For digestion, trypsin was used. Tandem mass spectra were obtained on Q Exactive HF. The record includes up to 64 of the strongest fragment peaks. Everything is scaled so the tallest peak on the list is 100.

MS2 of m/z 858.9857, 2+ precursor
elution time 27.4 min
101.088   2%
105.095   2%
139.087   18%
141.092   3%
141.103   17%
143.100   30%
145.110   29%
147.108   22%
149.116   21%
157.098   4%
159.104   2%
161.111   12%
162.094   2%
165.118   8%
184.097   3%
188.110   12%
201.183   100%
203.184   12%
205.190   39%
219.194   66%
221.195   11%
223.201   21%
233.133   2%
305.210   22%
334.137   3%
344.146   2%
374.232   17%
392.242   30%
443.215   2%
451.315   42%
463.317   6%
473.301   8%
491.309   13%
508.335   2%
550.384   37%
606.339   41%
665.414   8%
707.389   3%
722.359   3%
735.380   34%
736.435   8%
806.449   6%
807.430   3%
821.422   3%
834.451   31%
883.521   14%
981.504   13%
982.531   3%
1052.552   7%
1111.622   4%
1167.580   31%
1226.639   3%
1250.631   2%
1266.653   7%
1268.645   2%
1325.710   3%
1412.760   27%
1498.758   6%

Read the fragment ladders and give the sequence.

The precursor has m/z 858.9857 and charge 2+, which gives a neutral mass of 1715.957 Da.

y ladder, starting at 19.018 for water plus a proton, read from the C-terminus:
y1 451.315: +432.297 = K(+304.21)
y2 550.384: +99.069 = V
y3 665.414: +115.030 = D
y5 883.521: +218.107 = a gap consistent with A + F
y7 1111.622: +228.101 = a gap consistent with D + L/I, or E + V, or M + P, or N + N
y8 1226.639: +115.017 = D
y9 1325.710: +99.071 = V
Last y -> MH+ (whole peptide): 391.25 = S with the terminal +304.21

Take a proton (1.007) as the start and read the b series from the N-terminus:
b1 392.242: +391.235 = S with the terminal +304.21
b2 491.309: +99.067 = V
b3 606.339: +115.030 = D
b4 735.380: +129.041 = E
b5 834.451: +99.071 = V
b6 981.504: +147.053 = F
b7 1052.552: +71.048 = A
b8 1167.580: +115.028 = D
b9 1266.653: +99.073 = V
Remaining mass between the last b ion and MH+ - H2O: 432.30 = K(+304.21)

[iTRAQ8plex]-SVDEVFADVK[iTRAQ8plex] matches; calculated mass 1715.956 Da.

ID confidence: almost certain
Peak assignments: 451.32 = y1, 550.38 = y2, 665.41 = y3, 883.52 = y5, 1111.62 = y7, 1226.64 = y8, 1325.71 = y9, 392.24 = b1, 491.31 = b2, 606.34 = b3, 735.38 = b4, 834.45 = b5, 981.50 = b6, 1052.55 = b7, 1167.58 = b8, 1266.65 = b9, 473.30 = b2-H2O, 463.32 = a2, 707.39 = a4, 806.45 = a5, 334.14 = int(FAD), 344.15 = int(VDE), 443.22 = int(VDEV), 305.21 = whole tag